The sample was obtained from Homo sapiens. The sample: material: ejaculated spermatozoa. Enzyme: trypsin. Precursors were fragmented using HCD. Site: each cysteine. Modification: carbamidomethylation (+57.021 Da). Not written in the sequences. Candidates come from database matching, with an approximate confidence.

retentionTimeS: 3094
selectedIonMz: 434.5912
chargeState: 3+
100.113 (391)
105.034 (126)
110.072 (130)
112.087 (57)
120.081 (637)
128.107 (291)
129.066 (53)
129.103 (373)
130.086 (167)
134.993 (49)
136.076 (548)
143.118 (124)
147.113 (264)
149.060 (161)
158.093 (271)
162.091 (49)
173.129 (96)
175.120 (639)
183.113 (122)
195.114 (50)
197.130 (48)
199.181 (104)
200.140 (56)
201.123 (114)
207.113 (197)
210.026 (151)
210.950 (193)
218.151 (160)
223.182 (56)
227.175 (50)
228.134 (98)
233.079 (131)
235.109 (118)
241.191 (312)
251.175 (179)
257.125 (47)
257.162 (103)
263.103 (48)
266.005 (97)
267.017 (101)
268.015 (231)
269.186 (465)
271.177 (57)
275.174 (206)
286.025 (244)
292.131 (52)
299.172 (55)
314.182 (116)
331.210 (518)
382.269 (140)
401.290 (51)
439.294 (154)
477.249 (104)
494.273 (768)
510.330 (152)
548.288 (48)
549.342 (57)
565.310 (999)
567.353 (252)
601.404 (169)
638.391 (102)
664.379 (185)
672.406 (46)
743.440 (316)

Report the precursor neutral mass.
The m/z less the proton mass (1.00728), all multiplied by 3, is 1300.752 Da.

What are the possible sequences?
[Acetyl]-LLLGAGAVAYGVR
Confidence: 0.99

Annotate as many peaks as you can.
112.087 imm. R-NH3 | 128.107 a1 | 129.066 int GA | 136.076 imm. Y | 158.093 y1-NH3 | 175.120 y1 | 199.181 int LL-CO | 207.113 int AY-CO | 227.175 int LL | 228.134 int GAV | 235.109 int AY | 241.191 a2 | 251.175 b2-H2O | 257.125 int GAGA | 257.162 y2-NH3 | 269.186 b2 | 292.131 int AYG | 299.172 int LGAG | 314.182 y3-NH3 | 331.210 y3 | 382.269 b3 | 439.294 b4 | 477.249 y4-NH3 | 494.273 y4 | 510.330 b5 | 548.288 y5-NH3 | 549.342 b6-H2O | 565.310 y5 | 567.353 b6 | 638.391 b7 | 664.379 y6

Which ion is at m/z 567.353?
m/z 567.353 is due to b6, that is, the first 6 residues (LLLGAG), charge 1+.